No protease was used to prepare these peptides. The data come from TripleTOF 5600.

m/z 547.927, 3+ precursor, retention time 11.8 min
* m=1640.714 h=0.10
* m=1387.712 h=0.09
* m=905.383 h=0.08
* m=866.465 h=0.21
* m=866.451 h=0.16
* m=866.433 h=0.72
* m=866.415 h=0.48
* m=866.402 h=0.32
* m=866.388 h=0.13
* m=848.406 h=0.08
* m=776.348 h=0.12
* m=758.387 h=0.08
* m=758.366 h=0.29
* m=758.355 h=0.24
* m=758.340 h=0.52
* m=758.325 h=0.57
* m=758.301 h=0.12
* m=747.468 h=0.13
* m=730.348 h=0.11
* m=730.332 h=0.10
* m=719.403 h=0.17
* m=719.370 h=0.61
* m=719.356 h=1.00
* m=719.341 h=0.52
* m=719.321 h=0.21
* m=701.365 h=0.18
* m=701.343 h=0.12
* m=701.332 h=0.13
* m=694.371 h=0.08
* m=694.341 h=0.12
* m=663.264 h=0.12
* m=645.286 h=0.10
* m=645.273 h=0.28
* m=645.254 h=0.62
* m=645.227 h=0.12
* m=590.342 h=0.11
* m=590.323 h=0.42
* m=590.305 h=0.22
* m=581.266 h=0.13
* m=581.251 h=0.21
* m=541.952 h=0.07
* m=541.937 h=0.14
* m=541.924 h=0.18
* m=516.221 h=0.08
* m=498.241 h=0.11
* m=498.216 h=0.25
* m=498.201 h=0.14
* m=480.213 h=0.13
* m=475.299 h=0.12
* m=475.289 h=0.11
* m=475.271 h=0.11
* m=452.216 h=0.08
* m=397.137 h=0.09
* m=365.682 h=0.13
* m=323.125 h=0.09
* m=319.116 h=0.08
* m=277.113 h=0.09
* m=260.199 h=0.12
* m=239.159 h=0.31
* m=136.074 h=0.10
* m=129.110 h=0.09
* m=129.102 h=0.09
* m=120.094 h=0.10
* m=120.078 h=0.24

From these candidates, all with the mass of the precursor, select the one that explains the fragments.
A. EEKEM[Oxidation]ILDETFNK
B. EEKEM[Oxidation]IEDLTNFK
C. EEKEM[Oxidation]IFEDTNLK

Pick C, EEKEM[Oxidation]IFEDTNLK. b and y ions matched: 4 for A, 5 for B and 8 for C.

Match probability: 0.99
Fragment assignments:
120.078 Imm-F
129.102 y1-H2O+
260.199 y2+
323.125 b5-H2O++
475.289 y4+
498.216 b4-H2O+
516.221 b4+
541.924 parent-H2O+++
590.323 y5+
645.254 b5-H2O+
663.264 b5+
701.343 y6-H2O+
719.356 y6+
758.340 b6-H2O+
776.348 b6+
848.406 y7-H2O+
866.433 y7+